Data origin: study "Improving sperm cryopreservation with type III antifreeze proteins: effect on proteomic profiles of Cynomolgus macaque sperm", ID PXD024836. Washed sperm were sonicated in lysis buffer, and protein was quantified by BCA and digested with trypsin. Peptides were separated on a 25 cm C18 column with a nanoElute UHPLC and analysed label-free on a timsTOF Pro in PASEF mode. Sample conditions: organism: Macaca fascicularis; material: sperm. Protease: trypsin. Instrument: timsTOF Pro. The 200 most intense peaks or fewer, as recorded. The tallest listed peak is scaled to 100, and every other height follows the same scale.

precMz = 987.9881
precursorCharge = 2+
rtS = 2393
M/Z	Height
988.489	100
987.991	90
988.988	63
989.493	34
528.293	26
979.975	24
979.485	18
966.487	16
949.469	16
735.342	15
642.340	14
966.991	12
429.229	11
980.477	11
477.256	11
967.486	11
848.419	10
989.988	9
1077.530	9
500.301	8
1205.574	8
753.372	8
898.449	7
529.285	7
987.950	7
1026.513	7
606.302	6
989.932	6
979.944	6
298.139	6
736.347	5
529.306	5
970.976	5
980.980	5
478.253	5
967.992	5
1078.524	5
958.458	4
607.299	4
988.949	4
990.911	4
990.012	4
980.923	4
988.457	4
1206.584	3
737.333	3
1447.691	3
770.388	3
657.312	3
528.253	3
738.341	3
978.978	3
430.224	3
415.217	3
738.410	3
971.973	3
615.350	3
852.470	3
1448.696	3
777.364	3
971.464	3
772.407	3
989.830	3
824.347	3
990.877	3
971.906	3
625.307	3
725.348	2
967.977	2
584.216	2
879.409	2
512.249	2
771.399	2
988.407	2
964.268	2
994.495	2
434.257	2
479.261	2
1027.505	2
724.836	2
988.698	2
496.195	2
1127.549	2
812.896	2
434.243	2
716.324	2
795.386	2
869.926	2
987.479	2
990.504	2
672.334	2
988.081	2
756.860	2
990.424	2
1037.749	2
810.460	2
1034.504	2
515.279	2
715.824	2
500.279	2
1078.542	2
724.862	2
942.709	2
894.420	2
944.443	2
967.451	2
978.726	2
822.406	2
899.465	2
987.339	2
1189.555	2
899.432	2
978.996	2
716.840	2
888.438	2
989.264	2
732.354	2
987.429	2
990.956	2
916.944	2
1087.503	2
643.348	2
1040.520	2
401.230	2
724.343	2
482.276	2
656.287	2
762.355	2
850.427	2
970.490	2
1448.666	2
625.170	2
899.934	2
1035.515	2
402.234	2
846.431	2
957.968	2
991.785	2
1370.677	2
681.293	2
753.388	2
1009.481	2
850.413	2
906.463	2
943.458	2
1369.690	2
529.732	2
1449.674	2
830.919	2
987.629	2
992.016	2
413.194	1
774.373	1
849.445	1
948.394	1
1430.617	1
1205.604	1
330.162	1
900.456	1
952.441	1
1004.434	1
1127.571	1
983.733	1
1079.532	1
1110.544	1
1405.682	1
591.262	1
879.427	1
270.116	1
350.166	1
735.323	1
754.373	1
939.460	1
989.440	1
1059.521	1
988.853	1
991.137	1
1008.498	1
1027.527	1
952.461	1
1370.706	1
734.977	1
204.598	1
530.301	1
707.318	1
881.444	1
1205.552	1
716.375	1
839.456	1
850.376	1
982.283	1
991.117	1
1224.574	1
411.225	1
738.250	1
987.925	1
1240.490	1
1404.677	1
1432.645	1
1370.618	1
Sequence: VTDLVNQQQTLEEK(+43.01)MR (prob. 90%)
Modified residues: carbamylation on K14; Molecular formula: C81H139N25O30S; Precursor mass error: -11.3 ppm; Matched intensity: 35%; Bond coverage: 10 of 15; Observed mass: 1973.962 Da; Residues whose order the peaks leave open: V1-L4, K14-R16
Annotated peaks: 298.139 (b3-H2O) | 330.162 (int(TDL)) | 411.225 (b4-H2O) | 429.229 (b4) | 477.256 (y3) | 500.301 (a5) | 528.293 (b5) | 606.302 (y4) | 607.299 (y4 M+1) | 625.307 (b6-NH3) | 642.340 (b6) | 643.348 (b6 M+1) | 715.824 (y11-NH3²⁺) | 716.324 (y11-NH3²⁺ M+1) | 724.343 (y11²⁺) | 735.342 (y5) | 736.347 (y5 M+1) | 753.372 (b7-NH3) | 754.373 (b7-NH3 M+1) | 770.388 (b7) | 848.419 (y6) | 879.427 (y14-NH3²⁺) | 881.444 (b8-NH3) | 898.449 (b8) | 949.469 (y7) | 978.996 (precursor-H2O²⁺) | 979.485 (precursor-NH3²⁺) | 987.991 (precursor²⁺) | 1008.498 (b9-H2O) | 1009.481 (b9-NH3) | 1026.513 (b9) | 1059.521 (y8-H2O) | 1077.530 (y8) | 1078.524 (y8 M+1) | 1078.542 (y8 M+1) | 1079.532 (y8 M+2) | 1110.544 (b10-NH3) | 1127.549 (b10) | 1205.574 (y9) | 1206.584 (y9 M+1) | 1369.690 (b12) | 1447.691 (y11) | 1448.696 (y11 M+1)